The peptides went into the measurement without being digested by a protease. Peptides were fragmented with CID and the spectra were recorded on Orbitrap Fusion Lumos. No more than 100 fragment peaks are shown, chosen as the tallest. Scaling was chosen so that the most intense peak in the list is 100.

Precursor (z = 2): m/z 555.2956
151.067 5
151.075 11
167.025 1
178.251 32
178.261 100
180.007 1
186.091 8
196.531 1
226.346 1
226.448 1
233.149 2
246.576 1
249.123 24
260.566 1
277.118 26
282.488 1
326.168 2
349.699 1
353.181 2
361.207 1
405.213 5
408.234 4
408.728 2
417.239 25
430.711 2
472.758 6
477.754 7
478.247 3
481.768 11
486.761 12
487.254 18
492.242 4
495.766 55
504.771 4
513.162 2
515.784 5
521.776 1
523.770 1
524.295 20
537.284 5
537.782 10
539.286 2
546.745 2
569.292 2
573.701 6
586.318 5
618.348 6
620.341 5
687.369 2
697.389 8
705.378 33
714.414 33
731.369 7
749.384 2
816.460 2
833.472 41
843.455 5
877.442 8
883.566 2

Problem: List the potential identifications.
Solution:
#1 FEKSKEQLT (confidence 0.99)

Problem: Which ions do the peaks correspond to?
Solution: 233.15: y_2, 249.12: a_2, 277.12: b_2, 361.21: y_3, 405.21: b_3, 408.23: y_7-H2O²⁺, 408.73: y_7-NH3²⁺, 417.24: y_7²⁺, 430.71: b_7-NH3²⁺, 472.76: y_8-H2O²⁺, 486.76: b_8-H2O²⁺, 487.25: b_8-NH3²⁺, 492.24: b_4, 495.77: b_8²⁺, 618.35: y_5, 620.34: b_5, 687.37: y_6-H2O, 705.38: y_6, 731.37: b_6-H2O, 749.38: b_6, 833.47: y_7, 877.44: b_7

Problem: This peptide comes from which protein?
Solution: Apolipoprotein A-II (APOA2, P02652), residues 65 to 73.

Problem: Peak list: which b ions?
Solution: b2, b3, b4, b5, b6, b7 and b8.

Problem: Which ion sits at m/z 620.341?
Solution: m/z 620.341 is assigned as b_5, that is, the first 5 residues (FEKSK), charge 1+.

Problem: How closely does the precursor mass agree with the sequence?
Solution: The expected m/z is 555.2955, making the error +0.2 ppm.